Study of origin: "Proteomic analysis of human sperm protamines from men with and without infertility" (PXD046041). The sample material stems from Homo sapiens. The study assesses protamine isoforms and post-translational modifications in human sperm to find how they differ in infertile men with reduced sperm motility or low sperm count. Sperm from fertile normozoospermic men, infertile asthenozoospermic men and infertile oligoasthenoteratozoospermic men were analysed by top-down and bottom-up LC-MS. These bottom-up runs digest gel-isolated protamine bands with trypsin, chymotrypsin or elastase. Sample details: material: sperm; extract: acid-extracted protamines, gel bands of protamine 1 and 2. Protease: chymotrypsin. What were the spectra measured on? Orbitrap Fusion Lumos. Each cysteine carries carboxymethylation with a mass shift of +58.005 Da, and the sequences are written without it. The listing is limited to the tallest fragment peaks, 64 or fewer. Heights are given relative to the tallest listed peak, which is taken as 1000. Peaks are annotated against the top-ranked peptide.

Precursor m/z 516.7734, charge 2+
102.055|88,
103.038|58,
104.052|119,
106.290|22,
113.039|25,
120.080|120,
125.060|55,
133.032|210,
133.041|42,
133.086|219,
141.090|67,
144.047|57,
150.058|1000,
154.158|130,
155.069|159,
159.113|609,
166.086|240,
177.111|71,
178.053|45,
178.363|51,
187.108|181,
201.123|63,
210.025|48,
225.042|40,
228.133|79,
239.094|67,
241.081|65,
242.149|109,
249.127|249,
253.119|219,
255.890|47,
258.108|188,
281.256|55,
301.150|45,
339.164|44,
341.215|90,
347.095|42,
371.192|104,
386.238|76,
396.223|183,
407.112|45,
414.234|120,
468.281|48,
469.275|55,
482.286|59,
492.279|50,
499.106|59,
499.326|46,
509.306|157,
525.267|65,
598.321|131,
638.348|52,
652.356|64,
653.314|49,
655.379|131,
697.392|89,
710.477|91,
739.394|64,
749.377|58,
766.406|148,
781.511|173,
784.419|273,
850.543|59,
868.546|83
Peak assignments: {"150.058": "y1", "159.113": "a2", "784.419": "b8", "249.127": "y2", "258.108": "int QE", "396.223": "b5-H2O", "187.108": "b2", "509.306": "b6-H2O", "766.406": "b8-H2O", "655.379": "b7", "414.234": "b5", "104.052": "immonium M", "242.149": "int LQ", "371.192": "int LQE", "341.215": "int GGLL", "102.055": "immonium E", "228.133": "int GGL", "386.238": "a5", "638.348": "b7-NH3", "301.150": "b4"}
Possible identities:
1. SVGGLLQEVM	99%
PTMs: none
Mass error: +0.1 ppm
Intensity explained: 53%
Source protein: A-kinase anchor protein 4 (AKAP4, Q5JQC9)
Position in protein: 817-826
Organism: Homo sapiens
Order taken from the database: S1-V2, L6-Q7